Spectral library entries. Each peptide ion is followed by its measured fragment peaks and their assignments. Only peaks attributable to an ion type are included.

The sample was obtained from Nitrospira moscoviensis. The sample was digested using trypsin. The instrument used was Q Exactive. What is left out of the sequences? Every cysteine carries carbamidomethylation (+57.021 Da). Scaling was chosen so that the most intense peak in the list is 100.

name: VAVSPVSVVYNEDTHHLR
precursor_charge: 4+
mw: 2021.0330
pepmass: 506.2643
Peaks
[143.12]=88 a_2
[171.11]=62 b_2
[175.12]=100 y_1
[258.14]=22 internal AVS
[266.15]=38 internal VSP-H2O
[268.17]=17 internal VSV-H2O
[270.18]=13 b_3
[284.16]=33 internal VSP
[286.18]=19 internal VSV
[288.20]=38 y_2
[339.20]=19 b_4-H2O
[357.21]=24 b_4
[383.23]=16 internal VSPV
[408.23]=12 y_3-NH3
[425.26]=70 y_3
[445.22]=27 y_7-H2O^2+
[511.24]=36 y_8^2+
[553.32]=13 b_6
[562.32]=24 y_4
[592.78]=38 y_9^2+
[622.35]=19 b_7-H2O
[640.37]=14 b_7
[642.31]=22 y_10^2+
[663.37]=49 y_5
[778.39]=33 y_6
[907.43]=38 y_7
[1021.47]=44 y_8
[1184.53]=19 y_9
Reliability: 0.99